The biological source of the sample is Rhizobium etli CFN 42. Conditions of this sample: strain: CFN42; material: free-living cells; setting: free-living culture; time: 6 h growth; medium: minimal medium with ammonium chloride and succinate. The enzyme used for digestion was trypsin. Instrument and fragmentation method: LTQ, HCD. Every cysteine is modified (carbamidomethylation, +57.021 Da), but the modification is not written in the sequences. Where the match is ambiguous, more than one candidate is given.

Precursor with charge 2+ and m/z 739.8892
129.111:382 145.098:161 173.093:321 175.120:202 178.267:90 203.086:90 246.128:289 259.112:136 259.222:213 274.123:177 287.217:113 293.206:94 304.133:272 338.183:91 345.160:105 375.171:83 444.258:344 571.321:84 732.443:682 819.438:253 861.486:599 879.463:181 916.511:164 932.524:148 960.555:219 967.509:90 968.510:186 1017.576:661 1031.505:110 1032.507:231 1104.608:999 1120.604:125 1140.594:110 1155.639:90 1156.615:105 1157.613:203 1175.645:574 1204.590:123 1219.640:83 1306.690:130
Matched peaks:
175.12  y1
338.18  y2
732.44  y6
861.49  y7
960.56  y8
1017.58  y9
1104.61  y10
1175.65  y11
1306.69  y12
173.09  b2
304.13  b3
375.17  b4
145.10  a2
203.09  int AM
274.12  int AMA
Ranked matches:
* TAMASGVEPLAIYR	0.99
Chemical formula: C65H107N17O20S
Calculated monoisotopic mass: 1477.7599 Da
Precursor mass error: +2.7 ppm
Matched intensity: 56%
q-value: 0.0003
Source protein: Adenine deaminase 1 (ade1, Q2K5M6)